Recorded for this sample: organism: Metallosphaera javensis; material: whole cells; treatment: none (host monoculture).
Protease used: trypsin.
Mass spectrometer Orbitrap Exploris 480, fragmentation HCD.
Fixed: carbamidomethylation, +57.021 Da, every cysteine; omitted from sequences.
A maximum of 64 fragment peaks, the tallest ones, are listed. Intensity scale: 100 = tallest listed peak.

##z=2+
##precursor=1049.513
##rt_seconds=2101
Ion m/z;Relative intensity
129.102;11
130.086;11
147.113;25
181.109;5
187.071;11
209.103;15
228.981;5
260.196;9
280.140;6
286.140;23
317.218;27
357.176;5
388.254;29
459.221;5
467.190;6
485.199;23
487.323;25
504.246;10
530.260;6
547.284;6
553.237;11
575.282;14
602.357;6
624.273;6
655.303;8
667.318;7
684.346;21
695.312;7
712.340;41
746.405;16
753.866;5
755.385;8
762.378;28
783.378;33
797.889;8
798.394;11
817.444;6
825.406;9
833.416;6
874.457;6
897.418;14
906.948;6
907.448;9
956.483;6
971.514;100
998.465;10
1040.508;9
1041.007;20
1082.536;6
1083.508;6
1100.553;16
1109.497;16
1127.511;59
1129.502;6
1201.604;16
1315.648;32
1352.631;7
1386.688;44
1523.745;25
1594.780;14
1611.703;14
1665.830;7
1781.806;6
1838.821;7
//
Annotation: y1 +K at 147.113, y2 +I at 260.196, y3 +G at 317.218, y4 +A at 388.254, y5 +V at 487.323, y6 +D at 602.357, y8 +GS at 746.405, y9 +A at 817.444, y10 +G at 874.457, y11 +P at 971.514, y12 +E at 1100.553, y13 +T at 1201.604, y14 +N at 1315.648, y15 +A at 1386.688, y16 +H at 1523.745, y16^2+ at 762.378, y17 +A at 1594.780, y17^2+ at 797.889, y18 +A at 1665.830, y18^2+ at 833.416, y19^2+ +F at 906.948, y20^2+ +V at 956.483, b2 +GE at 187.071, b3 +V at 286.140, b5 +FA at 504.246, b6 +A at 575.282, b7 +H at 712.340, b8 +A at 783.378, b9 +N at 897.418, b10 +T at 998.465, b11 +E at 1127.511, b14 +PGA at 1352.631, b17 +GSD at 1611.703, b19 +VA at 1781.806, b20 +G at 1838.821, y1-18 at 129.102, y1-17 at 130.086, y12-18 at 1082.536, y16-17^2+ at 753.866, b11-18 at 1109.497, a6 at 547.284, a7 at 684.346, a8 at 755.385, p-18^2+ at 1040.508, p-17^2+ at 1041.007, int. AH-28 at 181.109, int. AH at 209.103, int. AAH at 280.140, int. PGAGSD at 485.199, y17^2+ iso1 at 798.394, y19^2+ iso1 at 907.448
Peptide matches:
* GEVFAAHANTEPGAGSDVAGIK: 99%
Molecular formula: C90H140N26O32; Backbone bonds with an ion: 19 of 21; Precursor neutral mass: 2097.011 Da